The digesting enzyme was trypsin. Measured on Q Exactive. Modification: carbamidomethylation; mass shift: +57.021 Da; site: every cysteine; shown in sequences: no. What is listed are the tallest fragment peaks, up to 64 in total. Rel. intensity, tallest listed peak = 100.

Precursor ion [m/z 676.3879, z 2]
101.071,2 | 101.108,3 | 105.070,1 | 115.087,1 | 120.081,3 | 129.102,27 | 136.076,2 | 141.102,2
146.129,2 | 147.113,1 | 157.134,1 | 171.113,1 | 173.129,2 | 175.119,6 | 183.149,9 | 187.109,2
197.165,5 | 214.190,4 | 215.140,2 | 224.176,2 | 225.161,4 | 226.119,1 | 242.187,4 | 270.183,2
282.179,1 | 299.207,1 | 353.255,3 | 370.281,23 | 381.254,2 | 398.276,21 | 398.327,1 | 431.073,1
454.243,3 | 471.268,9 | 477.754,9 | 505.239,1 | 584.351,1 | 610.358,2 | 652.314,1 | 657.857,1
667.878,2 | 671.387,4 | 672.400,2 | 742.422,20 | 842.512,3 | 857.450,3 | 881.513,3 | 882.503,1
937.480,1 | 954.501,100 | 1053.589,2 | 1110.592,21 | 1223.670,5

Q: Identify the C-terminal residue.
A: R, that is, arginine.

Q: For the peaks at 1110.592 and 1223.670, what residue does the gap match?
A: Spacing 113.078 -> leucine or isoleucine (L/I), residue mass 113.084.

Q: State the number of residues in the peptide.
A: Residues: 13.

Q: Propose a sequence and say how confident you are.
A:
1. KIGVPDASIPQAR 0.99

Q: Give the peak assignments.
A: [(101.07, "imm. Q"), (101.11, "a1"), (171.11, "int. IG"), (175.12, "y1"), (214.19, "a2"), (224.18, "b2-H2O"), (225.16, "b2-NH3"), (226.12, "int. PQ"), (242.19, "b2"), (270.18, "int. IGV"), (282.18, "b3-NH3"), (299.21, "b3"), (370.28, "a4"), (381.25, "b4-NH3"), (398.28, "b4"), (454.24, "y4-NH3"), (471.27, "y4"), (477.75, "y9²⁺"), (584.35, "y5"), (610.36, "b6"), (667.88, "precursor-NH3²⁺"), (671.39, "y6"), (742.42, "y7"), (857.45, "y8"), (881.51, "b9"), (937.48, "y9-NH3"), (954.50, "y9"), (1110.59, "y11"), (1223.67, "y12")]

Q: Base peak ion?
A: The peak at m/z 954.501 is assigned to y9, which represents the last 9 residues (PDASIPQAR), charge 1+.